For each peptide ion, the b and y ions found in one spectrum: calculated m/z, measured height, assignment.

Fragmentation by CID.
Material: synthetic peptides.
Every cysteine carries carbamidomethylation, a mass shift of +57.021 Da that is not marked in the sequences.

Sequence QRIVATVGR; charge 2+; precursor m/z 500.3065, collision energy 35
715.446 100 [y7]
602.362 62 [y6]
825.494 42 [b8]
432.257 25 [y4]
768.473 25 [b7]
175.119 21 [y1]
285.167 21 [b2]
669.404 21 [b6]
436.277 17 [y8^2+]
331.209 12 [y3]
568.357 12 [b5]
232.140 8 [y2]
398.251 8 [b3]
503.294 8 [y5]

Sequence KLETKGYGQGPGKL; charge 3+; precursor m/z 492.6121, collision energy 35
674.367 100 [y13^2+]
617.825 59 [y12^2+]
672.867 56 [b13^2+]
600.372 35 [b5]
608.820 34 [b12^2+]
553.304 17 [y11^2+]
471.293 14 [y5]
656.373 13 [y7]
472.277 10 [b4]
876.457 9 [y9]
877.478 6 [b8]
371.229 5 [b3]
414.271 5 [y4]
657.393 5 [b6]
186.118 3 [b3^2+]
242.186 3 [b2]
410.732 3 [b7^2+]
503.272 3 [b9^2+]
531.783 3 [b10^2+]
580.309 3 [b11^2+]
260.197 2 [y2]
439.243 2 [b8^2+]
502.780 2 [y10^2+]
819.436 2 [y8]
820.456 2 [b7]
1005.536 1 [b9]

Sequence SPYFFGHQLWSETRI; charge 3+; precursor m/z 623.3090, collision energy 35
605.325 100 [y5]
842.418 90 [y13^2+]
760.886 72 [y12^2+]
687.352 71 [y11^2+]
791.405 53 [y6]
539.261 47 [b9^2+]
482.719 41 [b8^2+]
613.817 19 [y10^2+]
518.293 18 [y4]
389.251 17 [y3]
632.301 15 [b10^2+]
585.307 14 [y9^2+]
1077.515 14 [b9]
516.777 12 [y8^2+]
396.206 10 [y6^2+]
904.489 10 [y7]
348.155 9 [b3]
495.224 9 [b4]
740.338 8 [b12^2+]
642.292 6 [b5]
836.373 6 [b7]
675.817 5 [b11^2+]
868.913 5 [b14^2+]
890.944 4 [y14^2+]
964.431 4 [b8]
452.748 3 [y7^2+]
185.092 2 [b2]
288.203 2 [y2]
418.690 2 [b7^2+]
790.862 2 [b13^2+]
1032.547 2 [y8]
303.166 1 [y5^2+]

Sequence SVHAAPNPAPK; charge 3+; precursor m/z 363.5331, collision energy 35
412.255 100 [y4]
339.172 83 [b7^2+]
206.631 42 [y4^2+]
466.241 22 [b5]
312.179 21 [y6^2+]
677.337 11 [b7]
244.166 10 [y2]
282.150 10 [b6^2+]
387.698 6 [b8^2+]
315.203 5 [y3]
423.217 5 [b9^2+]
451.746 4 [y9^2+]
563.294 4 [b6]
233.624 3 [b5^2+]
501.280 3 [y10^2+]
526.298 2 [y5]
623.351 2 [y6]
395.204 1 [b4]

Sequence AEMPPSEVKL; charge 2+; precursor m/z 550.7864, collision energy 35
769.445 100 [y7]
450.747 74 [y8^2+]
201.087 27 [b2]
900.486 26 [y8]
841.376 23 [b8]
485.239 22 [b9^2+]
332.127 18 [b3]
260.197 14 [y2]
385.226 13 [y7^2+]
672.393 5 [y6]
359.265 4 [y3]
969.471 4 [b9]
429.180 3 [b4]
742.308 3 [b7]
515.268 2 [y9^2+]
526.233 2 [b5]
288.174 1 [y5^2+]
488.308 1 [y4]
613.265 1 [b6]

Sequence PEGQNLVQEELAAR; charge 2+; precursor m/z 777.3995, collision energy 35
915.489 100 [y8]
816.421 85 [y7]
1142.616 37 [y10]
1327.696 36 [y12]
688.362 31 [y6]
1028.573 31 [y9]
559.320 20 [y5]
639.310 19 [b6]
412.183 16 [b4]
738.378 16 [b7]
430.277 15 [y4]
317.193 9 [y3]
1124.522 8 [b10]
1237.606 7 [b11]
526.226 6 [b5]
866.437 6 [b8]
1270.675 6 [y11]
995.479 5 [b9]
1308.643 5 [b12]
246.156 4 [y2]
284.124 4 [b3]
1379.680 4 [b13]
227.103 3 [b2]
1456.739 3 [y13]
664.352 2 [y12^2+]
728.873 2 [y13^2+]